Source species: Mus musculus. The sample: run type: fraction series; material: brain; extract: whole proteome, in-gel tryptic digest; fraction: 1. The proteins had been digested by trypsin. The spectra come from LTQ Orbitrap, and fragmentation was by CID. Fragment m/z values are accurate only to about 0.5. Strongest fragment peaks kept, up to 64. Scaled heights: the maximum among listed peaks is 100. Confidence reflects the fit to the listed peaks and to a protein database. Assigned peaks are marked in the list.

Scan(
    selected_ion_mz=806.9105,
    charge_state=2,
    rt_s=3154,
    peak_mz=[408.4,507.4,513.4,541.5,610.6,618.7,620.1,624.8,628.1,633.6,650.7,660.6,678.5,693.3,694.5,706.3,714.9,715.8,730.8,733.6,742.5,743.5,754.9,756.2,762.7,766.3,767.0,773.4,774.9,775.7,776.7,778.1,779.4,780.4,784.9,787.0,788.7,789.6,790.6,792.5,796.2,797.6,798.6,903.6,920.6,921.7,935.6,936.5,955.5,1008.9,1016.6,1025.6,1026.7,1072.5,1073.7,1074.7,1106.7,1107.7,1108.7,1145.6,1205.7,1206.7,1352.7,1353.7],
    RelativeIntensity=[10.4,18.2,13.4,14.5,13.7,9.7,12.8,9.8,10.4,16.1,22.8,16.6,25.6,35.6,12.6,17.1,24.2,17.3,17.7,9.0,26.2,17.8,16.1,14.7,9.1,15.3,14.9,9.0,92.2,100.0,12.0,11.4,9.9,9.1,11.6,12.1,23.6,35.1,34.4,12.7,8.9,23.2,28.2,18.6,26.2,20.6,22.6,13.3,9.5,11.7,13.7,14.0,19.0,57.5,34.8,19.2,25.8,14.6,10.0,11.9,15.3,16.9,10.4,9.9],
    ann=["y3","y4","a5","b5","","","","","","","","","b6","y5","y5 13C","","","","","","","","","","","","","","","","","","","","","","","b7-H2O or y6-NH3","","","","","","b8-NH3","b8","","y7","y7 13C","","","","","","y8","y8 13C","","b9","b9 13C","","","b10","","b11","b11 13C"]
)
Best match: LAENIHELWVM[+15.9949]NK
Match confidence: 0.99
Mods: oxidation on M11; Elemental formula: C72H113N19O21S; Precursor mass error: -0.9 ppm; Source protein: Ryanodine receptor 2 (Ryr2, E9Q401); Location: 885-897; Measured neutral mass: 1611.806 Da